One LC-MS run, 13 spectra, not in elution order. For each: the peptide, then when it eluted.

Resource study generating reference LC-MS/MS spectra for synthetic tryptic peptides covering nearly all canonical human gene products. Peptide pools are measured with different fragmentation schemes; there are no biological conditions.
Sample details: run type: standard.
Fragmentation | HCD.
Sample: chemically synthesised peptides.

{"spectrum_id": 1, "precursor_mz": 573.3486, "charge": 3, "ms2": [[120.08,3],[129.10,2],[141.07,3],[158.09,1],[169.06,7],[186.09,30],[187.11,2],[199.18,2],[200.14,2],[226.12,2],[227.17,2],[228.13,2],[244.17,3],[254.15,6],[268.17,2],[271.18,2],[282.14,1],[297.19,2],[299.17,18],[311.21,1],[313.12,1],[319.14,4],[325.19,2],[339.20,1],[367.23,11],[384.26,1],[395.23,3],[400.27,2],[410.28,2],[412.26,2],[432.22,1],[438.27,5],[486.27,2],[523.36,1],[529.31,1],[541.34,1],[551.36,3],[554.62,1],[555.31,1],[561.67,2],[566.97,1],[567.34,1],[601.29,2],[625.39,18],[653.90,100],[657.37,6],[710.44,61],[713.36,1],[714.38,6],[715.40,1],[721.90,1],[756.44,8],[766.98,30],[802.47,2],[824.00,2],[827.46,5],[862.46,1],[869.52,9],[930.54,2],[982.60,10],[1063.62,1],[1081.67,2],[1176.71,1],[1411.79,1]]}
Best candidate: ANLLGPAVLLVQERPK
P(correct): 0.99
Fragment annotation:
- y1-H2O+, 129.10
- a2+, 158.09
- b2-NH3+, 169.06
- b2+, 186.09
- internal-LL-CO, 199.18
- internal-NL-CO, 200.14
- internal-GPA, 226.12
- internal-LL, 227.17
- internal-NL, 228.13
- y2+, 244.17
- internal-LGP, 268.17
- a3+, 271.18
- b3-NH3+, 282.14
- b3+, 299.17
- internal-GPAV, 325.19
- internal-LGPA, 339.20
- a4+, 384.26
- b4-NH3+, 395.23
- y3+, 400.27
- b4+, 412.26
- y4+, 529.31
- y9++, 541.34
- precursor-H2O+++, 567.34
- y11++, 625.39
- y12++, 653.90
- y5+, 657.37
- y13++, 710.44
- y6+, 756.44
- y14++, 766.98
- y15++, 824.00
- y7+, 869.52
- y8+, 982.60
- y9+, 1081.67
tR = 49.0 min

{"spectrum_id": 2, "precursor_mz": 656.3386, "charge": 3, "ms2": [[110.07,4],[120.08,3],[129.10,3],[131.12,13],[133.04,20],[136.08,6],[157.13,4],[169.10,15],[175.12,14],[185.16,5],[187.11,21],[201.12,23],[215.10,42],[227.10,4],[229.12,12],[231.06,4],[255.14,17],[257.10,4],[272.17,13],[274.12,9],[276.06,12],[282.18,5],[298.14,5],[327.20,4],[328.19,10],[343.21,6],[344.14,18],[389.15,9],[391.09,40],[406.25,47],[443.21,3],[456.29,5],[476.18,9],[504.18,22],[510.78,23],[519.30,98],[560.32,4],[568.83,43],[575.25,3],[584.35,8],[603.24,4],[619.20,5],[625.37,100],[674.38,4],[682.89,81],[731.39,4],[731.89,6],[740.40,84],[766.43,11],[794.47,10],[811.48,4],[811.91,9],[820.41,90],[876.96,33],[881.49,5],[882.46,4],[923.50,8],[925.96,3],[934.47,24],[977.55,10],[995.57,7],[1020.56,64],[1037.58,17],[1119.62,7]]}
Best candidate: VDLC(+57.02)DDLVPEARQLAPR
P(correct): 0.99
Fragment annotation:
- immonium C(cam), 133.04
- internal-AP, 169.10
- y1+, 175.12
- a2+, 187.11
- internal-DL-CO, 201.12
- b2+, 215.10
- internal-PE, 227.10
- internal-DL, 229.12
- internal-DD, 231.06
- y2-NH3+, 255.14
- y2+, 272.17
- internal-LC(+57.02), 274.12
- internal-C(+57.02)D, 276.06
- internal-LAP, 282.18
- internal-PEA, 298.14
- b3+, 328.19
- y3+, 343.21
- internal-DDL, 344.14
- internal-DLC(+57.02), 389.15
- internal-C(+57.02)DD, 391.09
- y7++, 406.25
- internal-DDLV, 443.21
- y4+, 456.29
- internal-DLC(+57.02)D, 504.18
- y9-NH3++, 510.78
- y9++, 519.30
- y10-NH3++, 560.32
- y10++, 568.83
- a5+, 575.25
- y5+, 584.35
- b5+, 603.24
- y11++, 625.37
- y12-NH3++, 674.38
- y12++, 682.89
- y13-H2O++, 731.39
- y13-NH3++, 731.89
- y13++, 740.40
- y7-NH3+, 794.47
- y7+, 811.48
- y14-NH3++, 811.91
- y14++, 820.41
- y15++, 876.96
- y8-NH3+, 923.50
- y16-NH3++, 925.96
- y16++, 934.47
- y9-NH3+, 1020.56
- y9+, 1037.58
- y10-NH3+, 1119.62
tR = 43.0 min

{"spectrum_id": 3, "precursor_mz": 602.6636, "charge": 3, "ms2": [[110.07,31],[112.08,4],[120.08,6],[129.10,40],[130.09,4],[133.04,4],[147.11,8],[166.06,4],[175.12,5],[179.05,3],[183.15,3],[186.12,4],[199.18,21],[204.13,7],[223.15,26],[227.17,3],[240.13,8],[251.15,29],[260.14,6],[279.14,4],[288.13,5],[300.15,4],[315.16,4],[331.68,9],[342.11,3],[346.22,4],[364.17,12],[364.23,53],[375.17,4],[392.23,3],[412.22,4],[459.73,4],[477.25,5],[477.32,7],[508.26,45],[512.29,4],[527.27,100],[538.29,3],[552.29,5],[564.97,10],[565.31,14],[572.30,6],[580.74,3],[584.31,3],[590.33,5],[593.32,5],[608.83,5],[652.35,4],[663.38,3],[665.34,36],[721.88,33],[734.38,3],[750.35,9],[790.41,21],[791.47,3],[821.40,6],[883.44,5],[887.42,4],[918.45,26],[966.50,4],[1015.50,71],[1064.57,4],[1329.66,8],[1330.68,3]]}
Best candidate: IIHIGEKPPAC(+57.02)LLC(+57.02)GK
P(correct): 0.99
Fragment annotation:
- immonium H, 110.07
- y1-H2O+, 129.10
- y1-NH3+, 130.09
- immonium C(cam), 133.04
- y1+, 147.11
- y2-H2O+, 186.12
- a2+, 199.18
- y2+, 204.13
- internal-IH-CO, 223.15
- b2+, 227.17
- internal-IH, 251.15
- internal-IGE, 300.15
- internal-GEK, 315.16
- b3-H2O+, 346.22
- y3+, 364.17
- b3+, 364.23
- internal-GEKP, 412.22
- y8++, 459.73
- y4+, 477.25
- b4+, 477.32
- y9++, 508.26
- y14+++, 527.27
- y15+++, 564.97
- y15+++ M+1, 565.31
- y10++, 572.30
- y5+, 590.33
- b11++, 608.83
- internal-PPAC(+57.02)LL, 652.35
- b6+, 663.38
- y12++, 665.34
- y13++, 721.88
- y6+, 750.35
- y14++, 790.41
- b7+, 791.47
- y7+, 821.40
- y8+, 918.45
- y9+, 1015.50
- y12+, 1329.66
tR = 35.3 min

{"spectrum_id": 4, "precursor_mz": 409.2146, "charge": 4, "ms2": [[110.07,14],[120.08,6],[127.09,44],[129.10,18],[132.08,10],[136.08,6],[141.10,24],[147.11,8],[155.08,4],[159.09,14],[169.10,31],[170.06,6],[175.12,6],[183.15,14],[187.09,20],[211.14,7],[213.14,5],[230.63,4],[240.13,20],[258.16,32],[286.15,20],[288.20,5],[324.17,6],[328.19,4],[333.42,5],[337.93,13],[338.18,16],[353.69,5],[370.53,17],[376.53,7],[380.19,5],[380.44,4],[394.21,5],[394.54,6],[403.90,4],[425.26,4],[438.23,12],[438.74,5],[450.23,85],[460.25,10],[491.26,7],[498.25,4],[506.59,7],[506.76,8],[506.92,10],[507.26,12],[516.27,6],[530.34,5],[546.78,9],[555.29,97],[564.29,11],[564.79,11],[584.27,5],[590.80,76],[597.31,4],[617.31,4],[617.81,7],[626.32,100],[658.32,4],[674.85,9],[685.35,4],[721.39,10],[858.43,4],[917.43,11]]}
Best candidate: VWPAAPHSISRC(+57.02)PR
P(correct): 0.99
Fragment annotation:
- immonium H, 110.07
- internal-PA-CO, 141.10
- immonium W, 159.09
- internal-PA, 169.10
- y1+, 175.12
- internal-PAA, 240.13
- a2+, 258.16
- b2+, 286.15
- y12++++, 337.93
- y12++++ M+1, 338.18
- y9+++, 370.53
- y10+++, 394.21
- y10+++ M+1, 394.54
- y7++, 438.23
- y12+++, 450.23
- y8-NH3++, 498.25
- y8++, 506.76
- y9++, 555.29
- y10++, 590.80
- y11-H2O++, 617.31
- y11-NH3++, 617.81
- y11++, 626.32
- y12++, 674.85
- y7-NH3+, 858.43
tR = 25.7 min

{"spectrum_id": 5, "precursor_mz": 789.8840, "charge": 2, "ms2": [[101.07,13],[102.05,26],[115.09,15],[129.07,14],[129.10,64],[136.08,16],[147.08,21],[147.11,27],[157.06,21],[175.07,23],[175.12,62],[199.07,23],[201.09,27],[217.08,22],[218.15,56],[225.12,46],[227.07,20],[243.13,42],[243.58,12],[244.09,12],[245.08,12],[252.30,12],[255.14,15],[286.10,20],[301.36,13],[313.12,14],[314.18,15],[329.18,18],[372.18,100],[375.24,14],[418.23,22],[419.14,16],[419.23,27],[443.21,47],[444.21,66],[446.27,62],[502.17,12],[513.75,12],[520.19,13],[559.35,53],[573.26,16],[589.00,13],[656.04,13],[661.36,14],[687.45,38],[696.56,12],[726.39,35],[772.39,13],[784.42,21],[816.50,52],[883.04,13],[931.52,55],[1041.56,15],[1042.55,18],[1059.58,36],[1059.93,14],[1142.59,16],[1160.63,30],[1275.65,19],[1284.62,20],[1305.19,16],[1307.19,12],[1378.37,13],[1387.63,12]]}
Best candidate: SSEDTQDEKIASLR
P(correct): 0.99
Fragment annotation:
- immonium Q, 101.07
- immonium E, 102.05
- a2+, 147.08
- b2-H2O+, 157.06
- b2+, 175.07
- y1+, 175.12
- b3-H2O+, 286.10
- y3+, 375.24
- b4+, 419.14
- y4+, 446.27
- b5-H2O+, 502.17
- b5+, 520.19
- y5+, 559.35
- y6+, 687.45
- y7+, 816.50
- y8+, 931.52
- y9-H2O+, 1041.56
- y9-NH3+, 1042.55
- y9+, 1059.58
- y10+, 1160.63
- y11+, 1275.65
- b13-NH3+, 1387.63
tR = 24.5 min

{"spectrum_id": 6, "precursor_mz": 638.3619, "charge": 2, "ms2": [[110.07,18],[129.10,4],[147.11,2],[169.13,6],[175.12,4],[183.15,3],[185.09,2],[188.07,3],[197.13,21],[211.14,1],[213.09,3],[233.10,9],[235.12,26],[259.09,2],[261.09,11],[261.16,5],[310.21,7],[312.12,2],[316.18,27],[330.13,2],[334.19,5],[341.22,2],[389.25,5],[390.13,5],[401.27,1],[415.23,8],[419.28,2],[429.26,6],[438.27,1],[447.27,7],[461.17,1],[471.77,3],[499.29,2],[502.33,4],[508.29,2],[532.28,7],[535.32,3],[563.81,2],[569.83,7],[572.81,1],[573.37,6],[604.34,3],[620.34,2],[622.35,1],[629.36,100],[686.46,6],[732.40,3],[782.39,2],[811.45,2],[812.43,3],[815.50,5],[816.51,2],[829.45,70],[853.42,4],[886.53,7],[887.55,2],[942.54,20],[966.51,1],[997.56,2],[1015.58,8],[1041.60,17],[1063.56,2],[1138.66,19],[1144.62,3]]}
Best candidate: HPVIPQGTASLR
P(correct): 0.99
Fragment annotation:
- immonium H, 110.07
- internal-PV-CO, 169.13
- y1+, 175.12
- internal-IP-CO, 183.15
- internal-PV, 197.13
- internal-IP, 211.14
- b2+, 235.12
- internal-PVI, 310.21
- b3-H2O+, 316.18
- b3+, 334.19
- y8++, 415.23
- a4+, 419.28
- b4-H2O+, 429.26
- internal-VIPQ, 438.27
- b4+, 447.27
- y9++, 471.77
- internal-PVIPQ, 535.32
- y11++, 569.83
- y6+, 604.34
- precursor-H2O++, 629.36
- y7+, 732.40
- y8-H2O+, 811.45
- y8+, 829.45
- y9+, 942.54
- y10+, 1041.60
- y11+, 1138.66
tR = 26.8 min

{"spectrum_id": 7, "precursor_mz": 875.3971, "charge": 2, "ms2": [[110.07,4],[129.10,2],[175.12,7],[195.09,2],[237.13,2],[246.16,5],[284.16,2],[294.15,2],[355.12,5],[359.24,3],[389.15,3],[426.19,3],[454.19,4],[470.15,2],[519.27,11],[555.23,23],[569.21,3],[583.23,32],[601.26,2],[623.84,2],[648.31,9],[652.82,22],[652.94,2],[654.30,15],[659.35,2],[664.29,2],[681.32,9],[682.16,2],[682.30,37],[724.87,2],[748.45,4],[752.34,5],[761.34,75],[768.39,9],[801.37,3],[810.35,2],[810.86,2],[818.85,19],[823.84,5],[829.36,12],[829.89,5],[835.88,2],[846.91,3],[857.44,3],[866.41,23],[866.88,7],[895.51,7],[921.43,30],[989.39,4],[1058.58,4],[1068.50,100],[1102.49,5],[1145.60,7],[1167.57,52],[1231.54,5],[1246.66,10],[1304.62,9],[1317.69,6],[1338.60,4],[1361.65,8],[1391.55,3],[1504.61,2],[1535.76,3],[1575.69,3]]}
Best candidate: LDC(+57.02)GHVFC(+57.02)LEC(+57.02)LAR
P(correct): 0.99
Fragment annotation:
- immonium H, 110.07
- y1+, 175.12
- internal-GH, 195.09
- internal-HV, 237.13
- y2+, 246.16
- internal-GHV, 294.15
- internal-C(+57.02)GH, 355.12
- y3+, 359.24
- b3+, 389.15
- internal-C(+57.02)GHV, 454.19
- internal-DC(+57.02)GH, 470.15
- y4+, 519.27
- a5+, 555.23
- b5+, 583.23
- y5+, 648.31
- y10++, 652.82
- a6+, 654.30
- b6-H2O+, 664.29
- y11++, 681.32
- b6+, 682.30
- y12-H2O++, 752.34
- y12++, 761.34
- a7+, 801.37
- y13-NH3++, 810.35
- y13++, 818.85
- b7+, 829.36
- precursor-NH3++, 866.88
- y7+, 921.43
- b8+, 989.39
- y8+, 1068.50
- y9+, 1167.57
- y10+, 1304.62
- y11+, 1361.65
- b11+, 1391.55
- b13+, 1575.69
tR = 42.6 min

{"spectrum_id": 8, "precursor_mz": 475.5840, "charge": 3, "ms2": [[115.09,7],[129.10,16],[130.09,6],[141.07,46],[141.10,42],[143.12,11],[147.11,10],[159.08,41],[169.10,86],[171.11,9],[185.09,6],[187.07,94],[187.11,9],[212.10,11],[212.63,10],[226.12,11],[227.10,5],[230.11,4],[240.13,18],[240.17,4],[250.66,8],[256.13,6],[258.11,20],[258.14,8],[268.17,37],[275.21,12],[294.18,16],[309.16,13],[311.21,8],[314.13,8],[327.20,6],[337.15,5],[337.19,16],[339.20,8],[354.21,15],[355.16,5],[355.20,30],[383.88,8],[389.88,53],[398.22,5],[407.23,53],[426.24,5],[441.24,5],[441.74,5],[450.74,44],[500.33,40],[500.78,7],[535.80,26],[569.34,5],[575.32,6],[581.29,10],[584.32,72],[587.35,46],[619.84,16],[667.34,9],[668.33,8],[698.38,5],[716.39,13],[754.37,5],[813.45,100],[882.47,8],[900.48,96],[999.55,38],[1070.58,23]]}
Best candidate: ADAPAVSPESPQKK
P(correct): 0.99
Fragment annotation:
- y1-H2O+, 129.10
- y1-NH3+, 130.09
- internal-AP-CO, 141.10
- internal-AV-CO, 143.12
- y1+, 147.11
- a2+, 159.08
- internal-AP, 169.10
- internal-AV, 171.11
- internal-SP, 185.09
- b2+, 187.07
- internal-VS, 187.11
- internal-PQ, 226.12
- internal-PE, 227.10
- a3+, 230.11
- internal-APA, 240.13
- y4++, 250.66
- b3+, 258.11
- internal-AVS, 258.14
- internal-PAV, 268.17
- y2+, 275.21
- y5++, 294.18
- internal-SPE, 314.13
- b4-H2O+, 337.15
- internal-APAV, 339.20
- internal-PQK, 354.21
- b4+, 355.16
- internal-PAVS, 355.20
- y11+++, 389.88
- y7-H2O++, 398.22
- y7++, 407.23
- internal-SPQK, 441.24
- y8-H2O++, 441.74
- y8++, 450.74
- y10++, 535.80
- y5-H2O+, 569.34
- y11-H2O++, 575.32
- internal-PAVSPE, 581.29
- y11++, 584.32
- y5+, 587.35
- y12++, 619.84
- internal-PESPQK, 667.34
- y6-H2O+, 698.38
- y6+, 716.39
- y7+, 813.45
- y8-H2O+, 882.47
- y8+, 900.48
- y9+, 999.55
- y10+, 1070.58
tR = 16.4 min

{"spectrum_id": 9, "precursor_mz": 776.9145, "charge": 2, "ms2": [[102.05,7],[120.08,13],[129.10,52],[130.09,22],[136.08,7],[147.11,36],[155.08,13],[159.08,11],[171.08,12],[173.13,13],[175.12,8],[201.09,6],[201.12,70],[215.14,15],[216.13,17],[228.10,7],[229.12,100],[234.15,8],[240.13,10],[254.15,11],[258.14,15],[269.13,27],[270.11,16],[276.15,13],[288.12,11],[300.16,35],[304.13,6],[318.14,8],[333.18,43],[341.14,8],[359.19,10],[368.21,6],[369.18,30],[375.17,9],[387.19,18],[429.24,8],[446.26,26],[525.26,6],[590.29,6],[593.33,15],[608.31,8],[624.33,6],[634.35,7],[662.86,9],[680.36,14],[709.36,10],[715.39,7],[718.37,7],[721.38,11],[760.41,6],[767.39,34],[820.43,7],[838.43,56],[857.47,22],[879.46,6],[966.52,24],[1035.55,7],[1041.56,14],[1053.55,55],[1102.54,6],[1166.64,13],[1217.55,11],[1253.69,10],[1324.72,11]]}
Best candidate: VEASISKASSFLGEK
P(correct): 0.99
Fragment annotation:
- immonium E, 102.05
- immonium F, 120.08
- y1-H2O+, 129.10
- y1-NH3+, 130.09
- y1+, 147.11
- internal-AS, 159.08
- internal-EA, 201.09
- a2+, 201.12
- internal-SK, 216.13
- b2+, 229.12
- y2-H2O+, 258.14
- internal-EAS-H2O, 270.11
- y2+, 276.15
- internal-EAS, 288.12
- b3+, 300.16
- y3+, 333.18
- a4+, 359.19
- b4-H2O+, 369.18
- b4+, 387.19
- y4-NH3+, 429.24
- y4+, 446.26
- y5+, 593.33
- y13++, 662.86
- y6+, 680.36
- y14-H2O++, 718.37
- y7+, 767.39
- y8-H2O+, 820.43
- y8+, 838.43
- y9+, 966.52
- y10-H2O+, 1035.55
- y10+, 1053.55
- y11+, 1166.64
- y12+, 1253.69
- y13+, 1324.72
tR = 34.0 min

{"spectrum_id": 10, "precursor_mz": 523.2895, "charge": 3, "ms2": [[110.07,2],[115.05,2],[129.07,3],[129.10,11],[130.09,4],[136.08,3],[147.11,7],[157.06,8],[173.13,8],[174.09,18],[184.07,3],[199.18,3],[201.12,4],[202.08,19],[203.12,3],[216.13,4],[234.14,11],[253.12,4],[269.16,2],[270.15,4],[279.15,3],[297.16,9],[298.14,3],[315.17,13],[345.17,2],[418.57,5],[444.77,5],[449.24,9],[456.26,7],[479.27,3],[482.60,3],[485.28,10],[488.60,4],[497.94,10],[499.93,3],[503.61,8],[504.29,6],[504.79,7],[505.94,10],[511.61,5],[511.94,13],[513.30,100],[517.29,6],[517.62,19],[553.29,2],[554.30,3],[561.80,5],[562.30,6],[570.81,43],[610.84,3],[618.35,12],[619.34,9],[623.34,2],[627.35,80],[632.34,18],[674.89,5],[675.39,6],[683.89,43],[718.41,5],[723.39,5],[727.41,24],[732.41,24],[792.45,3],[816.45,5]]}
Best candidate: NSLLDHRLGISQSK
P(correct): 0.99
Fragment annotation:
- immonium H, 110.07
- y1-H2O+, 129.10
- y1-NH3+, 130.09
- y1+, 147.11
- internal-SL-CO, 173.13
- a2+, 174.09
- b2-H2O+, 184.07
- internal-SL, 201.12
- b2+, 202.08
- y2-H2O+, 216.13
- y2+, 234.14
- b3-H2O+, 297.16
- b3-NH3+, 298.14
- b3+, 315.17
- y3-NH3+, 345.17
- y11+++, 418.57
- y8++, 444.77
- y4+, 449.24
- y12+++, 456.26
- y13+++, 485.28
- y9-H2O++, 504.29
- y9-NH3++, 504.79
- y9++, 513.30
- precursor-H2O+++, 517.29
- precursor-NH3+++, 517.62
- y10-H2O++, 561.80
- y10-H2O++ M+1, 562.30
- y10++, 570.81
- y11-H2O++, 618.35
- y6+, 619.34
- y11++, 627.35
- y12-H2O++, 674.89
- y12-NH3++, 675.39
- y12++, 683.89
- y13-H2O++, 718.41
- y13++, 727.41
tR = 29.7 min

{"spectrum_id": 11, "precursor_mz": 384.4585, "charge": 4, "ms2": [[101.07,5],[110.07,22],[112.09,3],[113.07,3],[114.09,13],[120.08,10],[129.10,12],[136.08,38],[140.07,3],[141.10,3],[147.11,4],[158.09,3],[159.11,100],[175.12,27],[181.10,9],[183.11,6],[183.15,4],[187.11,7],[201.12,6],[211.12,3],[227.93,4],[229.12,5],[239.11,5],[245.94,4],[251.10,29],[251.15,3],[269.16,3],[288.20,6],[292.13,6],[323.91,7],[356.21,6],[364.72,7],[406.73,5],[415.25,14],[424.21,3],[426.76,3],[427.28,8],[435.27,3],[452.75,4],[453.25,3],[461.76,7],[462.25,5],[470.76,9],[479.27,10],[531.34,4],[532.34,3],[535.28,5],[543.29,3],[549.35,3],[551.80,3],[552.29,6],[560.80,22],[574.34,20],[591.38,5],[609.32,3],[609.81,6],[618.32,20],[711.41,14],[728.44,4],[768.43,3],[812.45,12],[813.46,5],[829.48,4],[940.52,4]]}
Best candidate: SVIDYQTHFRLR
P(correct): 0.99
Fragment annotation:
- immonium Q, 101.07
- immonium H, 110.07
- immonium R-NH3, 112.09
- immonium F, 120.08
- immonium Y, 136.08
- y1-NH3+, 158.09
- a2+, 159.11
- y1+, 175.12
- b2+, 187.11
- internal-ID-CO, 201.12
- internal-TH-CO, 211.12
- internal-ID, 229.12
- internal-TH, 239.11
- y2+, 288.20
- internal-YQ, 292.13
- y5-NH3++, 356.21
- y5++, 364.72
- y6-NH3++, 406.73
- y6++, 415.25
- y3-NH3+, 427.28
- y7-NH3++, 470.76
- y7++, 479.27
- y8-H2O++, 551.80
- y8-NH3++, 552.29
- y8++, 560.80
- y4-NH3+, 574.34
- y4+, 591.38
- y9-H2O++, 609.32
- y9-NH3++, 609.81
- y9++, 618.32
- y5-NH3+, 711.41
- y5+, 728.44
- y6-NH3+, 812.45
- y6+, 829.48
- y7-NH3+, 940.52
tR = 33.9 min

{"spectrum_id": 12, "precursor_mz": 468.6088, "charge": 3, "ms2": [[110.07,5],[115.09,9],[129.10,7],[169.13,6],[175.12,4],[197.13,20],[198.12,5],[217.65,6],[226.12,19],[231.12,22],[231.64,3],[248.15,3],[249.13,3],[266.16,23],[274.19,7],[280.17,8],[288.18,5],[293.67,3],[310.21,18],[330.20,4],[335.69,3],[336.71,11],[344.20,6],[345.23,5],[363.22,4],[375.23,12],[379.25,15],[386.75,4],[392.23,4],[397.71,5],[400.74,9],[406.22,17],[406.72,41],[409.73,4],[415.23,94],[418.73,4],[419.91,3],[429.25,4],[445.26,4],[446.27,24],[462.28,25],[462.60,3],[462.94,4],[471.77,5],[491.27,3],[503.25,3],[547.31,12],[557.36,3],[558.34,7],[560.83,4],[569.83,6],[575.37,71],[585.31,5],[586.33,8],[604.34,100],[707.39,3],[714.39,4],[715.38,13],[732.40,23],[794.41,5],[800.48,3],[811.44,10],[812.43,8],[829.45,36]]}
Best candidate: KHPVIPQGTASLR
P(correct): 0.99
Fragment annotation:
- immonium H, 110.07
- internal-PV-CO, 169.13
- y1+, 175.12
- internal-PV, 197.13
- internal-PQ-CO, 198.12
- internal-PQ, 226.12
- b4++, 231.64
- b2-H2O+, 248.15
- b2-NH3+, 249.13
- b2+, 266.16
- b5++, 288.18
- y6-H2O++, 293.67
- internal-PVI, 310.21
- b6++, 336.71
- b3+, 363.22
- y3+, 375.23
- b7-NH3++, 392.23
- b7++, 400.74
- y8-H2O++, 406.22
- y8-NH3++, 406.72
- y8++, 415.23
- b8++, 429.25
- b4-NH3+, 445.26
- y4+, 446.27
- b4+, 462.28
- y9++, 471.77
- b5-H2O+, 557.36
- b5-NH3+, 558.34
- y11-H2O++, 560.83
- y11++, 569.83
- b5+, 575.37
- y6-H2O+, 586.33
- y6+, 604.34
- y7-H2O+, 714.39
- y7-NH3+, 715.38
- y7+, 732.40
- b7+, 800.48
- y8-H2O+, 811.44
- y8+, 829.45
tR = 22.5 min

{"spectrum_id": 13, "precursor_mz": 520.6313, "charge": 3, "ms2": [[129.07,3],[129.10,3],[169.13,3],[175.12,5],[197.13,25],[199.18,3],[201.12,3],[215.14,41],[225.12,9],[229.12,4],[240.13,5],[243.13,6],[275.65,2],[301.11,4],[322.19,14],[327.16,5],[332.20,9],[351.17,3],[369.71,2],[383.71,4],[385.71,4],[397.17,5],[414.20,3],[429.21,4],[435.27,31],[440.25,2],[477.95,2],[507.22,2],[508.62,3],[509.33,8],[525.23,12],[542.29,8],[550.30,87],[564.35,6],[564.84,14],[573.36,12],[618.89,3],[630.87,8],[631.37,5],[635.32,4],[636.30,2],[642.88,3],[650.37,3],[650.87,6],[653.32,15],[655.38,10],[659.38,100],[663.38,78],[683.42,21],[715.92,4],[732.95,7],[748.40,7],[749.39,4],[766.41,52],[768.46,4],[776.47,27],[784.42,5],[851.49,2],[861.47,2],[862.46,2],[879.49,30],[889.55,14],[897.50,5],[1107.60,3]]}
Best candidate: EIGDQKLLLDLFR
P(correct): 0.99
Fragment annotation:
- y1+, 175.12
- internal-LD-CO, 201.12
- a2+, 215.14
- b2-H2O+, 225.12
- internal-LD, 229.12
- b2+, 243.13
- y4++, 275.65
- internal-GDQ, 301.11
- y2+, 322.19
- b6-H2O++, 327.16
- y5++, 332.20
- b7-H2O++, 383.71
- b4-H2O+, 397.17
- internal-IGDQ, 414.20
- internal-GDQK, 429.21
- y3+, 435.27
- b8-H2O++, 440.25
- y8++, 509.33
- b5-H2O+, 525.23
- y4+, 550.30
- y9-H2O++, 564.35
- y9-NH3++, 564.84
- y9++, 573.36
- y10++, 630.87
- y11-NH3++, 650.87
- b6-H2O+, 653.32
- y11++, 659.38
- y5+, 663.38
- y12++, 715.92
- b7-H2O+, 766.41
- y6+, 776.47
- b7+, 784.42
- b8-H2O+, 879.49
- y7+, 889.55
- b8+, 897.50
- b10-H2O+, 1107.60
tR = 54.7 min